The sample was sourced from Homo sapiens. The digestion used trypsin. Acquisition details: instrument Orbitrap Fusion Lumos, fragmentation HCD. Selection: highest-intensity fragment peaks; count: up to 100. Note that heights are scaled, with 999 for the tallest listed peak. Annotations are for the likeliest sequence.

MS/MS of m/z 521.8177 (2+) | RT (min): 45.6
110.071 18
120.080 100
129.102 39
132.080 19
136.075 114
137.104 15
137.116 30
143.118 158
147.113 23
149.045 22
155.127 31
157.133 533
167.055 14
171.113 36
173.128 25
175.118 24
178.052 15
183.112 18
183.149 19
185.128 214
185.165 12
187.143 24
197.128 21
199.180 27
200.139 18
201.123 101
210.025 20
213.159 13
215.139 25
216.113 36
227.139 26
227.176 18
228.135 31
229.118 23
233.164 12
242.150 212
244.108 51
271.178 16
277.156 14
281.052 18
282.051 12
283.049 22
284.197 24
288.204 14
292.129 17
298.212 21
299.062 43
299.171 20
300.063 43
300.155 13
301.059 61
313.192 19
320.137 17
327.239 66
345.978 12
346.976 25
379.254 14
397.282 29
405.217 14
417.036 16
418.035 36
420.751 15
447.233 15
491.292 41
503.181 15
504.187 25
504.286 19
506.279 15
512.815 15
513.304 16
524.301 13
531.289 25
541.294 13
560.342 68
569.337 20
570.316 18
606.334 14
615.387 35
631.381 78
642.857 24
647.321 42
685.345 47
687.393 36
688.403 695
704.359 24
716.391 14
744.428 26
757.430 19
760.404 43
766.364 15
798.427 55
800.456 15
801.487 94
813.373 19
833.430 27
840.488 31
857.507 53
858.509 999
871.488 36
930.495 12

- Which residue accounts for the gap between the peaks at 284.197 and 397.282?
  They sit 113.085 apart, and that matches leucine or isoleucine (L/I) (residue mass 113.084).

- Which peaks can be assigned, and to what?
  y2 +VR(+10) (284.197) | y3 +L (397.282) | y4 +Y (560.342) | y5 +A (631.381) | y6 +G (688.403) | y7 +I (801.487) | b2 +AI (185.128) | b3 +G (242.150) | b9 (858.509) | a2 (157.133) | precursor-H2O++ (512.815) | precursor-NH3++ (513.304) | internal-IG-CO (143.118) | internal-IG (171.113) | internal-LV-CO (185.165) | internal-LV (213.159) | internal-GIG (228.135) | internal-YL (277.156) | internal-GAY (292.129) | internal-GIGA (299.171) | internal-IGAY (405.217) | imm. Y (136.075)

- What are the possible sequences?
  AIGIGAYLVR(+10)
Estimated probability: 0.99
Alternatives: -

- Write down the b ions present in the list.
  b2, b3 and b9.

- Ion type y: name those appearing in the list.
  y2, y3, y4, y5, y6 and y7.

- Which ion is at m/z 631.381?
  At m/z 631.381 the ion is y5, which denotes the last 5 residues (AYLVR), charge 1+.